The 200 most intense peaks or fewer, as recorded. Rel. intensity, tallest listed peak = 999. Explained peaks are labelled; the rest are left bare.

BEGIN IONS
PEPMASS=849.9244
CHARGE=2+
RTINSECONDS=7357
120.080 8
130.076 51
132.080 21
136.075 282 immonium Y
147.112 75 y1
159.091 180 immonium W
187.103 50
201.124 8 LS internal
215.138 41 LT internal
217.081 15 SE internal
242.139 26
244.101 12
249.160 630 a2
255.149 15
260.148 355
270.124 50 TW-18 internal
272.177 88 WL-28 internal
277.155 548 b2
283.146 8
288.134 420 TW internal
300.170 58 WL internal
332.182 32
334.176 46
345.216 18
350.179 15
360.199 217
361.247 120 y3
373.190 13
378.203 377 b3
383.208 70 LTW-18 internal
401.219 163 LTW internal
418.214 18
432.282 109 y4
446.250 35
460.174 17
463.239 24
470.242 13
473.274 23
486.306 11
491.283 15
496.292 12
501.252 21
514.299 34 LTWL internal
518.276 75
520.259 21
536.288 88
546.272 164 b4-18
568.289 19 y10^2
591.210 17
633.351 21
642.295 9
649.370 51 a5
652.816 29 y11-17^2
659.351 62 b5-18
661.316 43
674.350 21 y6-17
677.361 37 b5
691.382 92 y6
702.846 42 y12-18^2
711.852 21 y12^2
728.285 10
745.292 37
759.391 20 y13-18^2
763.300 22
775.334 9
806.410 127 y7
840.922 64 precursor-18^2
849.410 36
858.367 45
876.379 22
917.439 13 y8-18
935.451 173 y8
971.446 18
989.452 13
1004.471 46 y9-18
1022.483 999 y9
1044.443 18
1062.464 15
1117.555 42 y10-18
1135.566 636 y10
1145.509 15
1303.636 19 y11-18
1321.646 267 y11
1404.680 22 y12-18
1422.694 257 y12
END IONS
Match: YLTWLSEDQMATIK, 0.99
Calculated mass: 1697.8335 Da | Error: +0.5 ppm | Intensity explained: 80% | Cleavages seen: 10 of 13 | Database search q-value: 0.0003 | Taxon: Heligmosomoides polygyrus | Stretches of unproven order: Y1-L2, Q9-M10, T12-I13

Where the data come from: Sample from Heligmosomoides polygyrus bakeri. The sample: material: excretory-secretory products; time: L4 stage (6 days post infection). The digest was prepared with trypsin. The data come from LTQ Orbitrap Elite.